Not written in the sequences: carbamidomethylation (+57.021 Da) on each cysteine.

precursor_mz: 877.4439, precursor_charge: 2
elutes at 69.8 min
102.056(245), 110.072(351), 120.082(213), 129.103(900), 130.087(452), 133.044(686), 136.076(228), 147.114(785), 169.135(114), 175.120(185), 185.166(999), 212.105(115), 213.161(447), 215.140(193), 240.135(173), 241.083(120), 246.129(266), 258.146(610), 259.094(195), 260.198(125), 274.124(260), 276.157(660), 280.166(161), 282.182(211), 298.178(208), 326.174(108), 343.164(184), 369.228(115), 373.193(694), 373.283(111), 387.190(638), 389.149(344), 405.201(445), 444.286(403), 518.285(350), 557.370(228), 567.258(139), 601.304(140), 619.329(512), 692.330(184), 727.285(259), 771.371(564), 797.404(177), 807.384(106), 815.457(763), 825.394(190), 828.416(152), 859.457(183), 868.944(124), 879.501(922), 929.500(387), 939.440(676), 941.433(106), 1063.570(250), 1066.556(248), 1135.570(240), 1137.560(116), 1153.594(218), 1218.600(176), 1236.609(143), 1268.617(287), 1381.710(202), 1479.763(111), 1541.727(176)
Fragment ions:
102.056 → immonium E
110.072 → immonium H
129.103 → y1-H2O+
130.087 → y1-NH3+
133.044 → immonium C(cam)
147.114 → y1+
185.166 → a2+
212.105 → internal NP
213.161 → b2+
215.140 → internal TI
241.083 → internal EE-H2O
246.129 → internal IC-CO
258.146 → y2-H2O+
259.094 → internal EE
274.124 → internal IC
276.157 → y2+
280.166 → internal PVT-H2O
298.178 → internal PVT
373.193 → b3+
387.190 → y3-H2O+
389.149 → internal CLD
405.201 → y3+
518.285 → y4+
601.304 → b5+
619.329 → y5+
771.371 → y13++
797.404 → a7+
807.384 → b7-H2O+
815.457 → y7+
825.394 → b7+
929.500 → y8+
939.440 → b8+
1066.556 → y9+
1135.570 → b10+
1153.594 → y10+
1218.600 → b11-H2O+
1236.609 → b11+
1268.617 → y11+
1381.710 → y12+
1541.727 → y13+
Best match: VICLDSHNPVTIEEK (firm)
Formula: C75H124N20O26S | Precursor error: +0.9 ppm | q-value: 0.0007 | Protein: Carnitine O-acetyltransferase, mitochondrial (CAT2, Q5AMQ5) | Residues: 293-307 | Protein's organism: Candida albicans | Neutral mass: 1752.873 Da | Termini: one end was not made by the enzyme | Order not fixed by the main ion series: V1-I2, P9-V10

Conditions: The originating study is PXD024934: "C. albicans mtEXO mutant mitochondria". The sample material stems from Candida albicans. Sample conditions: material: isolated mitochondria; extract: FASP trypsin digest. Digestion of the proteins employed trypsin. The instrument was LTQ Orbitrap Elite, and the fragmentation method was HCD.